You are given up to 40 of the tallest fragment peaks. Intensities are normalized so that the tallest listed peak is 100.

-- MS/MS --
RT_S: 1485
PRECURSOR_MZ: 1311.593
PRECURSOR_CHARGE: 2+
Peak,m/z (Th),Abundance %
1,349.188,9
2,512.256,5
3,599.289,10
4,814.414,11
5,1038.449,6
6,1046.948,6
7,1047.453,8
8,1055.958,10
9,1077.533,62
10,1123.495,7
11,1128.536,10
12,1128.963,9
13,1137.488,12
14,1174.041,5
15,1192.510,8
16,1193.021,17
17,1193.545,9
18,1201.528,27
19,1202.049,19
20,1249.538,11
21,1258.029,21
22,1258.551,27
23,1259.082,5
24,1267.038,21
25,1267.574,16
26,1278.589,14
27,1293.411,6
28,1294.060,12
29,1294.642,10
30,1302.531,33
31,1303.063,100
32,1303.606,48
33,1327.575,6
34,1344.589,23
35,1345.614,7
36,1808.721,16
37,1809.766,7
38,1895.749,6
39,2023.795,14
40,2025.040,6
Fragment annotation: y3 (349.188), y4 (512.256), y5 (599.289), y7 (814.414), y11 (1278.589), y20(2+) (1123.495), y21(2+) (1174.041), b12 (1344.589), b19(2+) (1055.958), b20(2+) (1137.488), b21(2+) (1201.528), b22(2+) (1267.038), b12-NH3 (1327.575), b19-H2O(2+) (1046.948), b19-NH3(2+) (1047.453), b20-NH3(2+) (1128.963), b21-NH3(2+) (1193.021), b22-NH3(2+) (1258.551), prec-NH3(2+) (1303.063)
Likeliest peptide: QFTSSTSYNRGDSTFESKSYKMA
Confidence in the match: 90%
Calculated monoisotopic mass: 2621.1704 Da; Bonds covered: 9 of 22; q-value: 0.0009; Species: Homo sapiens; Measured neutral mass: 2621.171 Da

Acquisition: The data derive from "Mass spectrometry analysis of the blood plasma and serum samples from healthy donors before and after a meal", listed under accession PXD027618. The sample is from Homo sapiens. Healthy donors gave serum before a meal and 3, 5, 7 and 9 h after a meal to follow how microbiota-derived (non-human) peptides in the bloodstream change over time after food intake. Serum peptidomes were searched against a combined human and human-microbiota protein database. Sample details: material: blood serum; clinical group: healthy; extract: endogenous peptides (below 10 kDa ultrafiltrate, C18 desalted). Undigested sample; no protease applied. Data were collected on Q Exactive HF.